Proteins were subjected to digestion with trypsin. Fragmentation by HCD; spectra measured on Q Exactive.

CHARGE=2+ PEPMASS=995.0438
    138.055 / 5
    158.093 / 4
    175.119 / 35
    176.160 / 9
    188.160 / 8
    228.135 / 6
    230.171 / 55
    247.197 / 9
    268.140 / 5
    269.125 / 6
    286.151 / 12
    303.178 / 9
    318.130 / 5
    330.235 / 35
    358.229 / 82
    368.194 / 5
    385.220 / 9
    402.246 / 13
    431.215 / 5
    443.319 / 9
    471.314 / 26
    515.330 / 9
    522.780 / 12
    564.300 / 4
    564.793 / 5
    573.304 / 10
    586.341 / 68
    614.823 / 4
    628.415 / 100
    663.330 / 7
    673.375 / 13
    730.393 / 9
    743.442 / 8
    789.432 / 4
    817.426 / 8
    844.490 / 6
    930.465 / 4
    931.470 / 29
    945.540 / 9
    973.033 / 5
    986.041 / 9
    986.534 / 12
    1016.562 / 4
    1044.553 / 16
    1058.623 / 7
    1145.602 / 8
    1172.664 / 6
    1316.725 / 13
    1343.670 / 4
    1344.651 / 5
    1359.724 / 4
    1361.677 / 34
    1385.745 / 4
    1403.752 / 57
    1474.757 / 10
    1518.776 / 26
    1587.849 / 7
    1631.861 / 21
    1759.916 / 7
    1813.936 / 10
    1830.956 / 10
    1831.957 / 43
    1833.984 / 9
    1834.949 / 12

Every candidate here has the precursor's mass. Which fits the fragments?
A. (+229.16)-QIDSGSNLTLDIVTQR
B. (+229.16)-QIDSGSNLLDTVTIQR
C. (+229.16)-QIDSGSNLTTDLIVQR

Choose C, (+229.16)-QIDSGSNLTTDLIVQR.

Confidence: 99%
Annotated peaks:
ion	m/z
y1 +R	175.119
y2 +Q	303.178
y3 +V	402.246
y4 +I	515.330
y5 +L	628.415
y6 +D	743.442
y7 +T	844.490
y8 +T	945.540
y9 +L	1058.623
y10 +N	1172.664
y12 +GS	1316.725
y13 +S	1403.752
y14 +D	1518.776
y15 +I	1631.861
b1 +(+229.16)-Q	358.229
b2 +I	471.314
b3 +D	586.341
b4 +S	673.375
b5 +G	730.393
b6 +S	817.426
b7 +N	931.470
b8 +L	1044.553
b9 +T	1145.602
b11 +TD	1361.677
b12 +L	1474.757
b13 +I	1587.849
y1-NH3	158.093
y2-NH3	286.151
y3-NH3	385.220
y13-H2O	1385.745
b11-H2O	1343.670
b11-NH3	1344.651
a1	330.235
a2	443.319
a6	789.432
a8	1016.562
p-H2O(2+)	986.041
p-NH3(2+)	986.534
int. NL	228.135
int. TTD	318.130
int. LTTD	431.215
tag ion	230.171